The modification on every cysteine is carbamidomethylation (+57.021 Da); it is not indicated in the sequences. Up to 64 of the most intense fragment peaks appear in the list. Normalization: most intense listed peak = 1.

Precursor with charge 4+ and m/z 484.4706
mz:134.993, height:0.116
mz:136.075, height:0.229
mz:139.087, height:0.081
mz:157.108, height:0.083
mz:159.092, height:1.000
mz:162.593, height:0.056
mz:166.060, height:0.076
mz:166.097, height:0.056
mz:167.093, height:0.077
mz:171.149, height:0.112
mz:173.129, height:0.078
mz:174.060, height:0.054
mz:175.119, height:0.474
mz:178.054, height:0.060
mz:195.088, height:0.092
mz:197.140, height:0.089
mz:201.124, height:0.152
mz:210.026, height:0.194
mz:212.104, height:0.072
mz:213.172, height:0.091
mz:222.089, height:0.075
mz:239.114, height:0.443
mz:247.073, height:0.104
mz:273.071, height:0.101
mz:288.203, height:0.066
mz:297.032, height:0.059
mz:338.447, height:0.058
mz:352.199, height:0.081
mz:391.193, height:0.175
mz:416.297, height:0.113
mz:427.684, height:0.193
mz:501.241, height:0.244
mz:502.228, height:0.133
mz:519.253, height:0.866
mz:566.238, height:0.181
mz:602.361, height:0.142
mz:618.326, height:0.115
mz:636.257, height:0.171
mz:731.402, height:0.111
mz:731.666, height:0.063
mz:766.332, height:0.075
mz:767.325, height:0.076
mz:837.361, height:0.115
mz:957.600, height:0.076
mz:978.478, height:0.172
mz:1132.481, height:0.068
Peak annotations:
ion	m/z
y1	175.119
y3	391.193
y4	519.253
y5	618.326
b2	239.114
b5	636.257
b7++	427.684
b9++	566.238
y1-H2O	157.108
y4-H2O	501.241
y4-NH3	502.228
Imm-Y	136.075
Imm-W	159.092
Top candidate: HTMEHFAYNWVQTDR
Probability: 99%
Mods: none
Molecular formula: C86H119N25O25S
Monoisotopic mass: 1933.8530 Da
Intensity explained: 59%
Probable co-eluting peptide: THLSGPLRDEVEDALRK [z=4] - b3 352.199, y3 416.297, y5 602.361, y6 731.402

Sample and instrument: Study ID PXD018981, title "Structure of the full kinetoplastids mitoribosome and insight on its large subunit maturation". Organisms in this study: Leishmania tarentolae and Trypanosoma cruzi cruzi. The proteins were cleaved with trypsin. Spectra were acquired by HCD fragmentation; the instrument was Q Exactive.